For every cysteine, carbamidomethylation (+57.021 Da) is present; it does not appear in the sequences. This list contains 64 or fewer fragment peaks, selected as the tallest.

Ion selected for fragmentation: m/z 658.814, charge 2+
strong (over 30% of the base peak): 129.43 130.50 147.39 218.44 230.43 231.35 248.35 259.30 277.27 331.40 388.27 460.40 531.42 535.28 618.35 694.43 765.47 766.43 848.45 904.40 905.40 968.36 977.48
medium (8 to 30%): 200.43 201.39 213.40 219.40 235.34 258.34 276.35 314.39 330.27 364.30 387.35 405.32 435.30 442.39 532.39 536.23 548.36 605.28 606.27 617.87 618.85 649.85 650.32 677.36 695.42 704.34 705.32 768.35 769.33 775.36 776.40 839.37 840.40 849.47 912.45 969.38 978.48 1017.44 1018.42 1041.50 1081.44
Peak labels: 147.39 (y1); 218.44 (y2); 331.40 (y3); 460.40 (y4); 531.42 (y5); 694.43 (y6); 765.47 (y7); 912.45 (y8); 1041.50 (y9); 276.35 (b2); 405.32 (b3); 314.39 (y3-NH3); 442.39 (y4-H2O); 677.36 (y6-NH3); 258.34 (b2-H2O); 259.30 (b2-NH3); 387.35 (b3-H2O); 388.27 (b3-NH3); 535.28 (b4-NH3); 605.28 (b5-H2O); 606.27 (b5-NH3); 768.35 (b6-H2O); 839.37 (b7-H2O); 1081.44 (b9-H2O); 248.35 (a2); 649.85 (precursor-H2O^2+); 532.39 (y5 isotope); 536.23 (b4-NH3 isotope); 695.42 (y6 isotope); 766.43 (y7 isotope); 769.33 (b6-H2O isotope)
Suggested sequence: QFEM(ox)AYAELAK (confidence 99%)
Matched intensity: 56%
Backbone bonds with an ion: 9 of 10
Source protein: 5-methyltetrahydropteroyltriglutamate--homocysteine methyltransferase (metE, Q117R7)
Residues: 216-226
Taxon: Trichodesmium erythraeum
Observed mass: 1315.613 Da
Order taken from the database: Q1-F2

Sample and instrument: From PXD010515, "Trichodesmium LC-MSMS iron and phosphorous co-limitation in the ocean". Sample: Trichodesmium erythraeum IMS101. Sample details: strain: IMS101. Protease used: trypsin. MS/MS acquired on Orbitrap Fusion. Fragment m/z values are accurate only to about 0.5.